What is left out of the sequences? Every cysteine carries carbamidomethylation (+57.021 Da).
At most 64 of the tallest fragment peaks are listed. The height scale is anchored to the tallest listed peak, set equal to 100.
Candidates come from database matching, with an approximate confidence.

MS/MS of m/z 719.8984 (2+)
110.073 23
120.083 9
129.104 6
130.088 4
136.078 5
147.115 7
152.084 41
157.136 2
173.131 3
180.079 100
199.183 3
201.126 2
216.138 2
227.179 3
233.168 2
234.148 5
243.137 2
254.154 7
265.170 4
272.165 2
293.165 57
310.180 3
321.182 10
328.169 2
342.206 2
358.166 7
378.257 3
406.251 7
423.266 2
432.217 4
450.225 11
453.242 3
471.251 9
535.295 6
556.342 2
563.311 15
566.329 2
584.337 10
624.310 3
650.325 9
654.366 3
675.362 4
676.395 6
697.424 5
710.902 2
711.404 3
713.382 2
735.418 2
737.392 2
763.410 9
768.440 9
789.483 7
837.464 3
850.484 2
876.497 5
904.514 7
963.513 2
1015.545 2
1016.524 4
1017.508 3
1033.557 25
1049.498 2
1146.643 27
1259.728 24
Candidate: [Acetyl]-HLIEDLIIESSK
Posterior probability: 0.99
Modified residues: acetylation on the N-terminus | Elemental formula: C64H107N15O22 | Calculated monoisotopic mass: 1437.7715 Da | Error: +7.5 ppm | Matched intensity: 83% | Species: Homo sapiens | Order not shown by the fragments: none
Assigned peaks: 110.073: imm H; 129.104: y1-18; 130.088: y1-17; 147.115: y1; 152.084: a1; 180.079: b1; 199.183: int. LI-28; 216.138: y2-18; 227.179: int. LI; 234.148: y2; 243.137: int. IE; 265.170: a2; 293.165: b2; 321.182: y3; 342.206: int. DLI; 358.166: int. IED; 378.257: a3; 406.251: b3; 432.217: y4-18; 450.225: y4; 471.251: int. LIED; 535.295: b4; 563.311: y5; 650.325: b5; 676.395: y6; 710.902: prec-18^2; 711.404: prec-18^2 13C; 735.418: a6; 763.410: b6; 789.483: y7; 876.497: b7; 904.514: y8; 1015.545: y9-18; 1016.524: y9-17; 1033.557: y9; 1146.643: y10; 1259.728: y11

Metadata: The sample was prepared from Homo sapiens. Enzyme used for proteolysis: trypsin. The spectra were recorded with HCD fragmentation.